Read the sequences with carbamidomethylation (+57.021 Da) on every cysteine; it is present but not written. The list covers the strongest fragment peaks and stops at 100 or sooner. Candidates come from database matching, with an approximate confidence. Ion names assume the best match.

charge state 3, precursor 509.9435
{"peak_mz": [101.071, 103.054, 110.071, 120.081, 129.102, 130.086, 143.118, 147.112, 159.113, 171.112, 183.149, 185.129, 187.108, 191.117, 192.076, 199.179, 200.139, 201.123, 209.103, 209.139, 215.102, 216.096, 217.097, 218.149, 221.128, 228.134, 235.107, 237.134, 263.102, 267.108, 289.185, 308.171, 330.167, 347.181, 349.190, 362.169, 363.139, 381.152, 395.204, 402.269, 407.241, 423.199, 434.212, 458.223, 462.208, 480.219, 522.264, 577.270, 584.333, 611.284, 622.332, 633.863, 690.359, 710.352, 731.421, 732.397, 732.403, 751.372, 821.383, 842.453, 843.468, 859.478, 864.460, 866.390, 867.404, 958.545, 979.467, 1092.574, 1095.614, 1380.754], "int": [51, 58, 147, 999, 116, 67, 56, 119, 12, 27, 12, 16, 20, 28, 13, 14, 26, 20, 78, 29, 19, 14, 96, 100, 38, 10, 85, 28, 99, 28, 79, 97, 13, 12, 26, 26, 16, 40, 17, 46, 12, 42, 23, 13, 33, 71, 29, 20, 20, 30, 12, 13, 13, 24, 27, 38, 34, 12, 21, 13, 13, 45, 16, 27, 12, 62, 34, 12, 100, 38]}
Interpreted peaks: 120.081 is imm(F), 110.071 is imm(H), 147.112 is y(1), 129.102 is y(1)-H2O, 218.149 is y(2), 1095.614 is y(10), 263.102 is b(2), 308.171 is internal-VAH, 235.107 is a(2), 289.185 is y(3), 209.103 is internal-AH, 130.086 is y(1)-NH3, 958.545 is y(9), 143.118 is internal-VA-CO, 101.071 is imm(Q), 402.269 is y(4), 859.478 is y(8), 423.199 is internal-DVAH, 1380.754 is y(13), 209.139 is internal-HV-CO, 237.134 is internal-HV, 171.112 is internal-VA, 731.421 is y(7), 362.169 is b(3), 200.139 is y(2)-H2O, 434.212 is b(8)-NH3(2+), 187.108 is internal-DV-CO, 201.123 is y(2)-NH3, 215.102 is internal-DV, 185.129 is internal-IA, 216.096 is internal-QS, 842.453 is y(8)-NH3, 330.167 is internal-SEI, 458.223 is internal-QSEI, 867.404 is b(8)-NH3, 407.241 is internal-VAHV, 228.134 is internal-VQ
Best hit: FDVAHVQSEIIAAK [very high]
PTMs: none; Chemical formula: C69H110N18O21; Calculated mass: 1526.8093 Da; Intensity explained: 76%; Cleavages seen: 11 of 13; Residues the ladder does not order: S8-I10

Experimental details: Digested with trypsin. Instrument used: Q Exactive. Peaks come from MaxQuant's processed lists, in which most multiply charged fragments are given as 1+.